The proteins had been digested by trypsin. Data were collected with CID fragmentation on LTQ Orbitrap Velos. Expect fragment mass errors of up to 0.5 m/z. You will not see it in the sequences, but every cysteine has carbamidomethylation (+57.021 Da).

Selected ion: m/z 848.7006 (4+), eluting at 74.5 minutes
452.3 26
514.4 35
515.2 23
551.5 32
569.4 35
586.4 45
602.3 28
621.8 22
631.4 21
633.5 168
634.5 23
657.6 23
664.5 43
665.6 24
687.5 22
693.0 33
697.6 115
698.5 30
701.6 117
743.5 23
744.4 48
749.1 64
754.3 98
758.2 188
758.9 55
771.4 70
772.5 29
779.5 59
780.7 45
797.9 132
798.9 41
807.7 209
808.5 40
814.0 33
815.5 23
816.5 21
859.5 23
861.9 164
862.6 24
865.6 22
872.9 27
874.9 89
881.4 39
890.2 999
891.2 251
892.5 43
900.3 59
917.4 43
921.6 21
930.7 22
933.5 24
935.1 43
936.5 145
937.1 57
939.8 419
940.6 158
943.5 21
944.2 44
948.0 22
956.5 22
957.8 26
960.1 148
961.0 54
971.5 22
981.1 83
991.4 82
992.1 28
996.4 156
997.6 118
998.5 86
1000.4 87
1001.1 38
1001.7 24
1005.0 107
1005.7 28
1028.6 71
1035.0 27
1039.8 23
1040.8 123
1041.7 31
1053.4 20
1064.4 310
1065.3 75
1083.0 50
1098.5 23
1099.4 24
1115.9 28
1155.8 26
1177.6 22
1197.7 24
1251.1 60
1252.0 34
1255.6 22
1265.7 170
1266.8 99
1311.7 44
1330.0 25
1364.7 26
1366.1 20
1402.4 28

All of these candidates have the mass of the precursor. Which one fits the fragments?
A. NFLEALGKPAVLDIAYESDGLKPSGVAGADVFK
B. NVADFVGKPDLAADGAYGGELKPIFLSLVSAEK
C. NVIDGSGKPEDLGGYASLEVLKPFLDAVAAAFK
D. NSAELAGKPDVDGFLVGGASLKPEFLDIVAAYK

D

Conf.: 0.99
Fragment assignments: y4 452.3 | y11^2 633.5 | y12^2 697.6 | b14^2 701.6 | y13^2 or b8-17 754.3 | b15^2 758.2 | b8 771.4 | b8 isotope 772.5 | b16^2 807.7 | y16^2 861.9 | y25^3 874.9 | y17^2 890.2 | y27^3 936.5 | y18^2 939.8 | y28^3 960.1 | b29^3 981.1 | y19^2 996.4 | b21^2 1000.4 | y30^3 1040.8 | b22^2 or y31^3 1064.4 | b12 1197.7 | y11 1265.7 | y11 isotope 1266.8